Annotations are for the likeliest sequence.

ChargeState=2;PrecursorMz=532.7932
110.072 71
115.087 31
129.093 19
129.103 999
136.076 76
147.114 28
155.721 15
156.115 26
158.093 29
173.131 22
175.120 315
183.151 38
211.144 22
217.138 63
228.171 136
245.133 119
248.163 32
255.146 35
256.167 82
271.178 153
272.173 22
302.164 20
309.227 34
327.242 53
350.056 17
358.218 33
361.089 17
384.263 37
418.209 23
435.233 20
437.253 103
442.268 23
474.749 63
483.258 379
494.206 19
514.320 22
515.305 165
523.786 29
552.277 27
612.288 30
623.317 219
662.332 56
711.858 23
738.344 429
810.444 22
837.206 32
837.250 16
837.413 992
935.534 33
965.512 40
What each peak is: 175.120 is y1 +R, 437.253 is y3 +YV, 552.277 is y4 +D, 623.317 is y5 +A, 738.344 is y6 +D, 837.413 is y7 +V, 965.512 is y8 +K, 483.258 is y8++, 228.171 is b2 +VK, 327.242 is b3 +V, 442.268 is b4 +D, 158.093 is y1-NH3, 474.749 is y8-NH3++, 211.144 is b2-NH3, 309.227 is b3-H2O, 523.786 is precursor-H2O++, 136.076 is immonium Y
Suggested sequence: VKVDADYVR
Confidence: confident, 99%
Could also be: -
Molecular formula: C47H77N13O15
Precursor mass error: +5.3 ppm
Intensity explained: 56%
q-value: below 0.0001
From protein: Cytochrome c oxidase subunit 2 (DVU_1812, Q72B26)
Taxon: Nitratidesulfovibrio vulgaris
Observed mass: 1063.572 Da

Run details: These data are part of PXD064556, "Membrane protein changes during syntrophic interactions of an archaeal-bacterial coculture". The study's record names Nitratidesulfovibrio vulgaris str. Hildenborough and Methanococcus maripaludis S2. Recorded for this sample: material: whole cells; medium: CCMA medium, anaerobic, 37 °C; time: stationary phase. The peptides come from proteins digested with trypsin. Note that the data were acquired on Orbitrap Exploris 480 with HCD fragmentation.